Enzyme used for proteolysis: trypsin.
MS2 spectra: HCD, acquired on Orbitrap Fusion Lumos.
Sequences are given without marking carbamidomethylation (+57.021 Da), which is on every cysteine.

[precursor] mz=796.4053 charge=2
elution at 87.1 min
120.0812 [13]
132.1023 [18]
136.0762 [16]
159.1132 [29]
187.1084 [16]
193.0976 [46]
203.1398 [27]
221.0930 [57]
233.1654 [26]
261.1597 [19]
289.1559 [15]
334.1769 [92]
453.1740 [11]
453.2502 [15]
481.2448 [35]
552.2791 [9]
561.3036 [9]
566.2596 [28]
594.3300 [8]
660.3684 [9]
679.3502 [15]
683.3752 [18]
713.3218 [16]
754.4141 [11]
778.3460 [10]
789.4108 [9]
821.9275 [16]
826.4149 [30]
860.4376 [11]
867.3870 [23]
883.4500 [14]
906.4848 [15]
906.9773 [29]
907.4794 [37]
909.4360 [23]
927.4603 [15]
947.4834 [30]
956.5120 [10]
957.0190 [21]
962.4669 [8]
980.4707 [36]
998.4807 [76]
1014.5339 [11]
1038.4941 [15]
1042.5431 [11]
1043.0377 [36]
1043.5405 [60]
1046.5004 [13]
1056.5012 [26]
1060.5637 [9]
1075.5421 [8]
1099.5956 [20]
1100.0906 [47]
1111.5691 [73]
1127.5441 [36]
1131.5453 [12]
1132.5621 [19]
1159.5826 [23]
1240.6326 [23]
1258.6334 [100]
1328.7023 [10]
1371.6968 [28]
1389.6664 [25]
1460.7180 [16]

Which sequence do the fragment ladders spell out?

The precursor m/z of 796.4053 at charge 2+ translates to a neutral mass of 1590.796 Da.

y series, C-terminal residue first, counted from water plus a proton (19.018):
y1 132.1023: +113.0845 = L/I
y2 203.1398: +71.0375 = A
y? 683.3752: +480.2354 = a stretch that the mass alone does not identify
y? 754.4141: +71.0389 = A
y? 883.4500: +129.0359 = E
y? 998.4807: +115.0307 = D
y? 1111.5691: +113.0884 = L/I
y? 1258.6334: +147.0643 = F
Between the last y ion and the whole peptide (MH+): 333.17 = a stretch that the mass alone does not identify

Reading from the N-terminal end, the b series starts at a proton (1.007):
b2 221.0930: +220.0857 = possibly G + Y
b3 334.1769: +113.0839 = L/I
b4 481.2448: +147.0679 = F
b5 594.3300: +113.0852 = L/I
b? 909.4360: +315.1060 = possibly E + W
b? 1046.5004: +137.0644 = H
b? 1159.5826: +113.0822 = L/I
b? 1389.6664: +230.0838 = possibly E + T
b? 1460.7180: +71.0516 = A
Subtracting water and the last b ion from MH+: 113.07 = L/I

So far the sequence reads (220.0857 Da)LFLDEAHL(230.0838 Da)AL, with masses in place of the unread parts. Each L may be isoleucine.

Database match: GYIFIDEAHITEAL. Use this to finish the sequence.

Gap 220.0857 -> GY (220.085)
Gap 230.0838 -> TE (230.090)
The peptide's calculated mass is 1590.793 Da.

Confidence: very strong, 99%
Peak assignments: 120.0812 imm. F, 132.1023 y1, 136.0762 imm. Y, 193.0976 a2, 203.1398 y2, 221.0930 b2, 233.1654 int IF-CO, 261.1597 int IF, 334.1769 b3, 453.1740 int DEAH, 453.2502 a4, 481.2448 b4, 594.3300 b5, 683.3752 y6, 754.4141 y7, 883.4500 y8, 909.4360 b8, 980.4707 y9-H2O, 998.4807 y9, 1046.5004 b9, 1111.5691 y10, 1159.5826 b10, 1240.6326 y11-H2O, 1258.6334 y11, 1389.6664 b12, 1460.7180 b13